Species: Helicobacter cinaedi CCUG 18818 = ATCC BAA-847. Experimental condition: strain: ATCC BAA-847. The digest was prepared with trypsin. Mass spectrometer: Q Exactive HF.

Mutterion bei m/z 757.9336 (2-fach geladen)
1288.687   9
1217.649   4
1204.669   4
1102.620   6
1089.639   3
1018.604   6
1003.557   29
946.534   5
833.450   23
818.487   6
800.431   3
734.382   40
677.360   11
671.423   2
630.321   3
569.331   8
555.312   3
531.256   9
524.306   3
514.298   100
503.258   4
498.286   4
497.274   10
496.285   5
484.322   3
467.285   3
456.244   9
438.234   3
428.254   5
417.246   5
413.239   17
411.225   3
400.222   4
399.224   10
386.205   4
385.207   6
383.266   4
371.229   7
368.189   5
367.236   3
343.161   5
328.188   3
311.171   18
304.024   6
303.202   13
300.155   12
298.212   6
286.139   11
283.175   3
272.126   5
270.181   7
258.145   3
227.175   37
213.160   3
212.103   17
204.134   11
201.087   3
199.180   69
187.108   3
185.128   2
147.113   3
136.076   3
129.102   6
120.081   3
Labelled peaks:
  147.113 y1 +K
  204.134 y2 +G
  303.202 y3 +V
  417.246 y4 +N
  514.298 y5 +P
  677.360 y6 +Y
  734.382 y7 +G
  833.450 y8 +V
  946.534 y9 +L
  1003.557 y10 +G
  1102.620 y11 +V
  1217.649 y12 +D
  1288.687 y13 +A
  227.175 b2 +LI
  298.212 b3 +A
  413.239 b4 +D
  569.331 b6 +VG
  129.102 y1-H2O
  187.108 y2-NH3
  400.222 y4-NH3
  497.274 y5-NH3
  199.180 a2
  185.128 int(IA)
  212.103 int(PN)
  213.160 int(LV)
  270.181 int(VGL)
  272.126 int(DVG)
  286.139 int(ADV)
  300.155 int(IAD)
  311.171 int(PNV)
  343.161 int(ADVG)
  368.189 int(PNVG)
  385.207 int(DVGL)
  399.224 int(IADV)
  136.076 imm Y
Top hit: LIADVGLVGYPNVGK
Certainty: very strong, 99%
Backbone bonds with an ion: 13 of 14
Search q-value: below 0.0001
Taxon: Helicobacter cinaedi